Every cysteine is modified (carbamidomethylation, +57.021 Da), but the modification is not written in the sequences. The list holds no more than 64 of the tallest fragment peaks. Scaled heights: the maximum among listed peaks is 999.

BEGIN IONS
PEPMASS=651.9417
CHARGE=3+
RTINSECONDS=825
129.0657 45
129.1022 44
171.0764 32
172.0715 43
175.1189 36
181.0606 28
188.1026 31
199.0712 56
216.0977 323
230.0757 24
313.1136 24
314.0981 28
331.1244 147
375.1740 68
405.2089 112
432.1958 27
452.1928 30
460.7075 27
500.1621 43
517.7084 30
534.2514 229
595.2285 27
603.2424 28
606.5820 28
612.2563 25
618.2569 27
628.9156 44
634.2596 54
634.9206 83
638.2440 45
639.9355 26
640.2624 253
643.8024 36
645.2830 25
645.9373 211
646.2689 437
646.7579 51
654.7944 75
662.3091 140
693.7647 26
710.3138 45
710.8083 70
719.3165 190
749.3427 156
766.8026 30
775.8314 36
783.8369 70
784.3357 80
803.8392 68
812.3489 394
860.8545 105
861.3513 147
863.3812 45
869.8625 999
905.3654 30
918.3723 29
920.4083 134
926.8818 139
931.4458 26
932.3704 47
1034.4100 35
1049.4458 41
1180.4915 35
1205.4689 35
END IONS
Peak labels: int GN at 172.0715 | y1 at 175.1189 | a2 at 188.1026 | b2-NH3 at 199.0712 | b2 at 216.0977 | int ND at 230.0757 | b3-H2O at 313.1136 | b3-NH3 at 314.0981 | b3 at 331.1244 | y6++ at 375.1740 | y3 at 405.2089 | y7++ at 432.1958 | y8-NH3++ at 452.1928 | y8++ at 460.7075 | b5-NH3 at 500.1621 | b9++ at 517.7084 | y4 at 534.2514 | b11++ at 603.2424 | y16+++ at 618.2569 | b12-NH3++ at 638.2440 | y5-NH3 at 645.2830 | precursor-H2O+++ at 645.9373 | precursor-NH3+++ at 646.2689 | b12++ at 646.7579 | y11++ at 654.7944 | y5 at 662.3091 | y12-H2O++ at 710.3138 | y12-NH3++ at 710.8083 | y12++ at 719.3165 | y6 at 749.3427 | y13++ at 783.8369 | y13++ iso1 at 784.3357 | y14-NH3++ at 803.8392 | y14++ at 812.3489 | y15-H2O++ at 860.8545 | y15-NH3++ at 861.3513 | y7 at 863.3812 | y15++ at 869.8625 | b8 at 905.3654 | y16-NH3++ at 918.3723 | y8 at 920.4083 | y16++ at 926.8818 | b9 at 1034.4100 | y9 at 1049.4458 | y10 at 1180.4915 | b11 at 1205.4689
Peptide: TNDGEEKMEGNSQETER (prob. 99%)
Modified residues: none
Monoisotopic mass: 1952.8018 Da
Error: +0.8 ppm
Backbone bonds with an ion: 15 of 16
Order taken from the database: T15-E16

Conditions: MS/MS fragmentation: HCD. Sample: chemically synthesised peptides.